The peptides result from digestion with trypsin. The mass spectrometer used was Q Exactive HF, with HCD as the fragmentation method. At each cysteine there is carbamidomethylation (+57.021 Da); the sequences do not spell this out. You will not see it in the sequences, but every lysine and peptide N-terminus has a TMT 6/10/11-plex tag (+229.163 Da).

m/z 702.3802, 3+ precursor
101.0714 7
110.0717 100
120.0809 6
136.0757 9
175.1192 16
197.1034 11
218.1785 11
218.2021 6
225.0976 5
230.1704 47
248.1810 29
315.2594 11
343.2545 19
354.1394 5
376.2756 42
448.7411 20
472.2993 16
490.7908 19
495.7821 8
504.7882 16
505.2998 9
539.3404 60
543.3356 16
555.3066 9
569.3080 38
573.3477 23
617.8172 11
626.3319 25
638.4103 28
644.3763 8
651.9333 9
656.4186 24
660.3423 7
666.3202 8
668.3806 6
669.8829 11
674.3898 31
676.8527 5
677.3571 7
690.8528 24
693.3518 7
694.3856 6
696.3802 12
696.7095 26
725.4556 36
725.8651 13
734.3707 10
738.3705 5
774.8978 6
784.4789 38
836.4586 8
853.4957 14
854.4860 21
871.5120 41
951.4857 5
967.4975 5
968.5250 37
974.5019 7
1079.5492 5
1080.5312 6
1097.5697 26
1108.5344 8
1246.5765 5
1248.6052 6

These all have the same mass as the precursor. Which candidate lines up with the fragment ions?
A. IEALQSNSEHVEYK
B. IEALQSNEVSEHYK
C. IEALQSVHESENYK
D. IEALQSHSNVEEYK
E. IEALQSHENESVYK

E, i.e. IEALQSHENESVYK.

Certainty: 99%
Fragment ions: 376.2756 [y1], 539.3404 [y2], 638.4103 [y3], 854.4860 [y5], 968.5250 [y6], 1097.5697 [y7], 617.8172 [y8^2+], 343.2545 [b1], 472.2993 [b2], 543.3356 [b3], 656.4186 [b4], 784.4789 [b5], 871.5120 [b6], 504.7882 [b7^2+], 569.3080 [b8^2+], 626.3319 [b9^2+], 690.8528 [b10^2+], 734.3707 [b11^2+], 1079.5492 [y7-H2O], 853.4957 [b6-H2O], 495.7821 [b7-H2O^2+], 774.8978 [b12-H2O^2+], 315.2594 [a1], 696.3802 [precursor-H2O^3+], 696.7095 [precursor-NH3^3+], 197.1034 [int. SH-CO], 225.0976 [int. SH], 354.1394 [int. SHE], 101.0714 [immonium Q], 110.0717 [immonium H], 136.0757 [immonium Y], 230.1704 [tag ion]